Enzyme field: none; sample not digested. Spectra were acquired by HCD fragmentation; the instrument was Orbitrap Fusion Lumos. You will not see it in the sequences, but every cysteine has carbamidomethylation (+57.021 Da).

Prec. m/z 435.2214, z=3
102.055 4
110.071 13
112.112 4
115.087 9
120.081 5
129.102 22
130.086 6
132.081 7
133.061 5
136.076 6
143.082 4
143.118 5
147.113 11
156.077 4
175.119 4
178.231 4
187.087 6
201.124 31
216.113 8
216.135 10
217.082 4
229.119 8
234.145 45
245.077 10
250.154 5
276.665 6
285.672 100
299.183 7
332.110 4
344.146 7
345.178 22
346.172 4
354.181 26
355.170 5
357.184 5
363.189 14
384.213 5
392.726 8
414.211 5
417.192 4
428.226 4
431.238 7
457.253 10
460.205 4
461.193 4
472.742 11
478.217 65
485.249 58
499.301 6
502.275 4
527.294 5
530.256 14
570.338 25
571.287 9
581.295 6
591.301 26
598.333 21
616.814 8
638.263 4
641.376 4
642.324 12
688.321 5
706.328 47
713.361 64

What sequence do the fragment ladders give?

A precursor at m/z 435.2214 with charge 3+ means a neutral mass of 1302.642 Da.

y series, reading in from the C-terminus, initial value water plus a proton (19.018):
y1 147.113: +128.095 = K
y2 234.145: +87.032 = S
y3 363.189: +129.044 = E
y4 478.217: +115.028 = D
y5 591.301: +113.084 = L/I
y6 706.328: +115.027 = D
Difference between MH+ and the last y ion: 597.32 = a stretch of undetermined residues

The b-ion series, read from the N-terminus, with a start of 1.007 (one proton):
b2 143.082: +142.075 = possibly A + A
b3 299.183: +156.101 = R
b4 428.226: +129.043 = E
b5 485.249: +57.023 = G
b6 598.333: +113.084 = L/I
b7 713.361: +115.028 = D

That gives [gap 142.075]REGLDLDESK; these steps do not settle the rest. I and L are not distinguished.

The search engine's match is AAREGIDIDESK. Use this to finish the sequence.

142.075 Da is AA, whose residues add up to 142.074.
Whole peptide: calculated 1302.642 Da, measured 1302.642.

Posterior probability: 99%
Identified fragments: [(147.113, "y1"), (234.145, "y2"), (363.189, "y3"), (478.217, "y4"), (591.301, "y5"), (706.328, "y6"), (581.295, "y10(2+)"), (616.814, "y11(2+)"), (143.082, "b2"), (299.183, "b3"), (428.226, "b4"), (485.249, "b5"), (598.333, "b6"), (713.361, "b7"), (357.184, "b7(2+)"), (129.102, "y1-18"), (130.086, "y1-17"), (216.135, "y2-18"), (345.178, "y3-18"), (460.205, "y4-18"), (461.193, "y4-17"), (688.321, "y6-18"), (115.087, "a2"), (457.253, "a5"), (570.338, "a6"), (201.124, "ID-28 internal"), (217.082, "ES internal"), (229.119, "ID internal"), (245.077, "DE internal"), (332.110, "DES internal"), (344.146, "DID internal"), (414.211, "AREG internal"), (102.055, "immonium E")]